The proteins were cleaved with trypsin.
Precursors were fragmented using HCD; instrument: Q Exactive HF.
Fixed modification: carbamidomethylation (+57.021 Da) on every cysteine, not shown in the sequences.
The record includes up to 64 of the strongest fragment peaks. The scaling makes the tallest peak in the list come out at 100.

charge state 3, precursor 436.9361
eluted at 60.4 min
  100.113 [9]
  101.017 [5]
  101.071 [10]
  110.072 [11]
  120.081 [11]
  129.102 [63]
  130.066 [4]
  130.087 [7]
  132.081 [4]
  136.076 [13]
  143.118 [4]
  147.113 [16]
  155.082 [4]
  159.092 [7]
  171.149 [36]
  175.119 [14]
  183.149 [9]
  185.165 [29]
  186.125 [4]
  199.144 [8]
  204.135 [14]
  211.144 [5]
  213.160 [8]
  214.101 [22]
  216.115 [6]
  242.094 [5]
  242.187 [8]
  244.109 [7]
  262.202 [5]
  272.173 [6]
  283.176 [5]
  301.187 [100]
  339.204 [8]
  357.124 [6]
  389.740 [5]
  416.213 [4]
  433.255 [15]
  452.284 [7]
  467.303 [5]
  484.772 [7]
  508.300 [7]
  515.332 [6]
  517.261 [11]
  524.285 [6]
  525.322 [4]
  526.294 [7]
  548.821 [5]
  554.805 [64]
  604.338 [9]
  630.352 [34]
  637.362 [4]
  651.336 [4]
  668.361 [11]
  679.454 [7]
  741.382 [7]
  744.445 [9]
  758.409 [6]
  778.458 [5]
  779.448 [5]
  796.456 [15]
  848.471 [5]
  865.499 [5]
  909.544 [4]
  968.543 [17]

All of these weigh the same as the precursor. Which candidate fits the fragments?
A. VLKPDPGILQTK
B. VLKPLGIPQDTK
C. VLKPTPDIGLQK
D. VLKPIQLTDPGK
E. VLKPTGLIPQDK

The answer is D. Matching b and y ions: 5 for A, 6 for B, 5 for C, 12 for D and 5 for E.

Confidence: secure, 99%
Ion assignments: y3 = 301.187, y1-18 = 129.102, y6 = 630.352, a2 = 185.165, y9 = 968.543, y1 = 147.113, y2 = 204.135, y5 = 517.261, PIQLTD internal = 668.361, immonium Q = 101.071, PIQ internal = 339.204, b2 = 213.160, y1-17 = 130.087, PIQL internal = 452.284, y9^2 = 484.772, b6 = 679.454, y7-17 = 741.382, y7 = 758.409, y3-18 = 283.176, y10^2 = 548.821, b4-17^2 = 211.144, y4 = 416.213, y2-18 = 186.125